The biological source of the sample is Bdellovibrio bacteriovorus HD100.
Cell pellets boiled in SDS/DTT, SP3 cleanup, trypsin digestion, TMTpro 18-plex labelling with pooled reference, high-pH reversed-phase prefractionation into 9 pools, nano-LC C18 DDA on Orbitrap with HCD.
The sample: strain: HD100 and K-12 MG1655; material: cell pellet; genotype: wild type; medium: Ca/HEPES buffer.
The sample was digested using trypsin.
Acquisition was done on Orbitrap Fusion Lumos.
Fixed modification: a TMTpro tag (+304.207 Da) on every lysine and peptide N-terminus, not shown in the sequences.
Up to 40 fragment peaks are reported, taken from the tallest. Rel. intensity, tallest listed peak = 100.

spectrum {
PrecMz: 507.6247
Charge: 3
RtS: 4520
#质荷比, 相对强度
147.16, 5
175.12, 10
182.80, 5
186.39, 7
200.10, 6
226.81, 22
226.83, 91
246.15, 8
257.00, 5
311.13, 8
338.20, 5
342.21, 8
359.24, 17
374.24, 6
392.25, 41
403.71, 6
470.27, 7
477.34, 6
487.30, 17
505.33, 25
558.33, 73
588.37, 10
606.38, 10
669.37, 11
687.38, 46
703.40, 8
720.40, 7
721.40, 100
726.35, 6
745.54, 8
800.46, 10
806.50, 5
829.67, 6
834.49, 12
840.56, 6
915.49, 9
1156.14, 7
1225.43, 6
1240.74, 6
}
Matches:
#1 SLTDLEAQLAR, near certain
Mods: only the fixed ones
Monoisotopic mass: 1519.8531 Da
Mass error: -0.5 ppm
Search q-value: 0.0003
Protein: Chromosome partition protein Smc (smc, Q6MNS9)
Location: 851-861
Protein's organism: Bdellovibrio bacteriovorus
Observed mass: 1519.852 Da
Stretches of unproven order: none
Identified fragments:
175.12,y1
246.15,y2
359.24,y3
487.30,y4
558.33,y5
687.38,y6
800.46,y7
915.49,y8
392.25,b1
505.33,b2
606.38,b3
721.40,b4
834.49,b5
342.21,y3-NH3
470.27,y4-NH3
669.37,y6-H2O
588.37,b3-H2O
703.40,b4-H2O
477.34,a2
806.50,a5
200.10,internal AQ